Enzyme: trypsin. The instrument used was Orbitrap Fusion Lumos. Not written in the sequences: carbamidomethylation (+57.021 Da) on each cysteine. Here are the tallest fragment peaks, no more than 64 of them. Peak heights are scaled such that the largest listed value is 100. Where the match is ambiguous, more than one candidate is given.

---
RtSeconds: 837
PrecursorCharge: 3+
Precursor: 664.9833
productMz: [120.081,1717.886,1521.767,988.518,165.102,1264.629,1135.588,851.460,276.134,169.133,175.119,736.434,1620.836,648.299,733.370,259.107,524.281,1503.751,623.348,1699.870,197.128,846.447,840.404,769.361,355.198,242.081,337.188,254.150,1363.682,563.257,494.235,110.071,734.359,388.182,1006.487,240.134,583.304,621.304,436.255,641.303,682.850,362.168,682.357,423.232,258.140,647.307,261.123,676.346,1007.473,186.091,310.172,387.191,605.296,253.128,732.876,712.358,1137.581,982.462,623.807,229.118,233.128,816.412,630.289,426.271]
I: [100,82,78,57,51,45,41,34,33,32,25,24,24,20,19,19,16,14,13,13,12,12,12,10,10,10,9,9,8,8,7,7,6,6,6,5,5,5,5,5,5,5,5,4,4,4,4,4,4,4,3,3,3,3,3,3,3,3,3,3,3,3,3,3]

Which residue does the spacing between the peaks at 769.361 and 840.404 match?
The spacing of 71.043 matches alanine (A), whose residue mass is 71.037.

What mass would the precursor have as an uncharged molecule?
Using (m/z − 1.00728) × 3, the mass is 1991.928 Da.

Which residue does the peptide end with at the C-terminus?
It is arginine (R).

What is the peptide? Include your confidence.
HEINFQAFCLGLMQER [confident]

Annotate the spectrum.
110.071 Imm-H; 120.081 Imm-F; 175.119 y1; 494.235 b4; 563.257 y4; 641.303 b5; 676.346 y5; 733.370 y6; 769.361 b6; 840.404 b7; 846.447 y7; 1006.487 y8

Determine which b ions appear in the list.
b4, b5, b6 and b7.

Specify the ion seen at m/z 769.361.
m/z 769.361 is b6: the first 6 residues (HEINFQ), charge 1+.

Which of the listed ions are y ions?
y1, y4, y5, y6, y7 and y8.

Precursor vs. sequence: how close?
The calculated m/z comes out at 664.9855, for an error of -3.3 ppm.